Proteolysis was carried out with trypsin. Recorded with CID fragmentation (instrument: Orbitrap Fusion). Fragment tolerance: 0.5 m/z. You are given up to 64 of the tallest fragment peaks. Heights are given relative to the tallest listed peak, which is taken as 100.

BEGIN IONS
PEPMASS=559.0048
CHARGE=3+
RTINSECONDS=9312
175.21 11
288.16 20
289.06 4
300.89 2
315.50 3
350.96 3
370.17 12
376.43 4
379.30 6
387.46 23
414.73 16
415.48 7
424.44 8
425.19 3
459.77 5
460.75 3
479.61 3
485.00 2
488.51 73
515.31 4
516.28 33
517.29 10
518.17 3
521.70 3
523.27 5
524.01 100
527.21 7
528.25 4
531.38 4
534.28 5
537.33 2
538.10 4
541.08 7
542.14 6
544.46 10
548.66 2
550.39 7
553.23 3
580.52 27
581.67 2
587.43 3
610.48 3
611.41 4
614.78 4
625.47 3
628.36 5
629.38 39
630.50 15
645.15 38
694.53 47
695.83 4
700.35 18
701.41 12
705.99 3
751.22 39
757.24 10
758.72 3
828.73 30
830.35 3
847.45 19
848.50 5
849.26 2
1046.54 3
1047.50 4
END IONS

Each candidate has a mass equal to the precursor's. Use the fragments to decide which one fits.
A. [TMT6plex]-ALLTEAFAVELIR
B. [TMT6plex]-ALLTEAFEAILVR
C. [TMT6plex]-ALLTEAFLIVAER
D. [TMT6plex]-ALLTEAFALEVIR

D
Number of matched b and y ions: 18 for A, 15 for B, 15 for C and 20 for D.

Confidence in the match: 0.99
Peaks accounted for: y1 at 175.21; y2 at 288.16; y3 at 387.46; y4 at 516.28; y5 at 629.38; y6 at 700.35; y6^2 at 350.96; y7 at 847.45; y7^2 at 424.44; y8^2 at 459.77; y9 at 1047.50; b3 at 527.21; b4 at 628.36; b5 at 757.24; b6^2 at 414.73; b7^2 at 488.51; b8 at 1046.54; b8^2 at 524.01; b9^2 at 580.52; b10^2 at 645.15; b11^2 at 694.53; b12^2 at 751.22; y3-NH3 at 370.17; b4-H2O at 610.48; y4 isotope at 517.29; y5 isotope at 630.50; y7 isotope at 848.50